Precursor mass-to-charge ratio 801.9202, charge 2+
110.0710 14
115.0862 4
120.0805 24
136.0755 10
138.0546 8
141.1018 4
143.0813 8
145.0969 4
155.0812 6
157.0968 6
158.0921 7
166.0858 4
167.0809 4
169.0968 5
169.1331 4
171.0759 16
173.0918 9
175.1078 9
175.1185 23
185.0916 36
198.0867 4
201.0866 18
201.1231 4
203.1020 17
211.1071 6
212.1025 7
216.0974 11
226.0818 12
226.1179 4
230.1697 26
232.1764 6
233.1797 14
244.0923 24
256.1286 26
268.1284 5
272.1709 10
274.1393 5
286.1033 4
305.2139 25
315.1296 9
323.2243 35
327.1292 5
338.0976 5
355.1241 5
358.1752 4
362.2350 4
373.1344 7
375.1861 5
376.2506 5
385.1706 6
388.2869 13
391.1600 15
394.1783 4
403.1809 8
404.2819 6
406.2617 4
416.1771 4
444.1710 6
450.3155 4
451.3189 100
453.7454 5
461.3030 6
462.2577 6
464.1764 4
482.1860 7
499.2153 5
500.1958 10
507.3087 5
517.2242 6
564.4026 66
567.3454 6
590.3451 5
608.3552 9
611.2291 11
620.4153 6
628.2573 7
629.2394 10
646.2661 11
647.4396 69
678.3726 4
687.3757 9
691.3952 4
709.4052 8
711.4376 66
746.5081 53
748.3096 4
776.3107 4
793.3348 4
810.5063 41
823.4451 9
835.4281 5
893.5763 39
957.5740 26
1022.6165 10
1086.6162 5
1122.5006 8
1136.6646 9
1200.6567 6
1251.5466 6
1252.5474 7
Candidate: TTAENEFVM[Oxidation]LK[TMTpro]
Confidence: near certain, 99%
PTMs: oxidation on M9 and a TMTpro tag on K11
Calculated mass: 1601.8295 Da
Matched intensity: 60%
From protein: Keratin, type II cytoskeletal 5 (KRT5, P13647)
Organism: Homo sapiens
Measured neutral mass: 1601.826 Da
Order taken from the database: none
Assigned peaks:
  451.32 y1
  647.44 y3-CH4SO
  711.44 y3
  564.40 y2
  746.51 y4-CH4SO
  810.51 y4
  893.58 y5-CH4SO
  185.09 b2-H2O
  256.13 b3-H2O
  957.57 y5
  305.21 cleaved tag
  120.08 Imm-F
  203.10 b2
  391.16 int. NEF
  646.27 b6
  629.24 b6-NH3
  500.20 b5-NH3
  1022.62 y6-CH4SO
  175.11 a2
  315.13 int. AEN
  1136.66 y7-CH4SO
  403.18 b4
  628.26 b6-H2O
  373.13 int. ENE
  1200.66 y7
  385.17 b4-H2O
  517.22 b5
  444.17 int. AENE
  1086.62 y6
  274.14 b3
  355.12 int. ENE-H2O
  375.19 a4
  499.22 b5-H2O
  416.18 int. TAEN
  394.18 int. FVM[Oxidation]
  776.31 b7-NH3
  793.33 b7

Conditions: The biological material was derived from Homo sapiens. The enzyme used for digestion was trypsin. Peptides were fragmented with HCD and the spectra were recorded on Orbitrap Exploris 480.